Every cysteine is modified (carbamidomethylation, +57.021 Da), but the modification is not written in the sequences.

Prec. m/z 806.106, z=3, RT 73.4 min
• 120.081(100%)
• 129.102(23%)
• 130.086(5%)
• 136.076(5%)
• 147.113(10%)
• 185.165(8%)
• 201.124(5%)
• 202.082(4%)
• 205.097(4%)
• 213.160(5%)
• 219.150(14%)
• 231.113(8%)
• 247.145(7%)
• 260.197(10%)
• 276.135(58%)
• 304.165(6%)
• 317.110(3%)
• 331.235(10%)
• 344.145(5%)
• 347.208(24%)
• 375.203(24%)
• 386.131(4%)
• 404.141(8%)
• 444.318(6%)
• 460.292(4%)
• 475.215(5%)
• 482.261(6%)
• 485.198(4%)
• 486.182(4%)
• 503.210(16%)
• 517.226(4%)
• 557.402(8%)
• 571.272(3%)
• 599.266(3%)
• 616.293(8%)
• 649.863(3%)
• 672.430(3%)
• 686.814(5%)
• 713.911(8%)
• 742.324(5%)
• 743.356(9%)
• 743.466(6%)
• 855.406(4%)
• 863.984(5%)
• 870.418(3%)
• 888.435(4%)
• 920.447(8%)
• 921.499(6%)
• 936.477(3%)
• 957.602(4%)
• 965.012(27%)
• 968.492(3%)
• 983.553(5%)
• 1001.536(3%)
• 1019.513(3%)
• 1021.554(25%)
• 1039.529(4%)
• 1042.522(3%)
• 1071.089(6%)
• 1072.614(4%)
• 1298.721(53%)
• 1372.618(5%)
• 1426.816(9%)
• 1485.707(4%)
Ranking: {"AGFVISDSNVKPEDTLADILALK": "99%"}
PTMs: none; Molecular formula: C108H178N26O36; Monoisotopic mass: 2415.2897 Da; Intensity explained: 77%; Backbone bonds with an ion: 15 of 22; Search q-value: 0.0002; Precursor neutral mass: 2415.296 Da
Labelled peaks: Imm-F 120.081; y1-H2O 129.102; y1-NH3 130.086; y1 147.113; internal VI-CO 185.165; internal IS 201.124; internal SN 202.082; internal GF 205.097; internal VI 213.160; internal FV-CO 219.150; internal FV 247.145; y2 260.197; b3 276.135; internal GFV 304.165; internal DSN 317.110; y3 331.235; a4 347.208; b4 375.203; internal SDSN 404.141; y4 444.318; y5 557.402; y12++ 649.863; y6 672.430; y13++ 713.911; y7 743.466; y16++ 863.984; y17++ 921.499; y9 957.602; y18++ 965.012; y19++ 1021.554; y20++ 1071.089; y12 1298.721; y13 1426.816

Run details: For digestion, trypsin was used. The measurements used Orbitrap Exploris 480 as the mass spectrometer and HCD for fragmentation.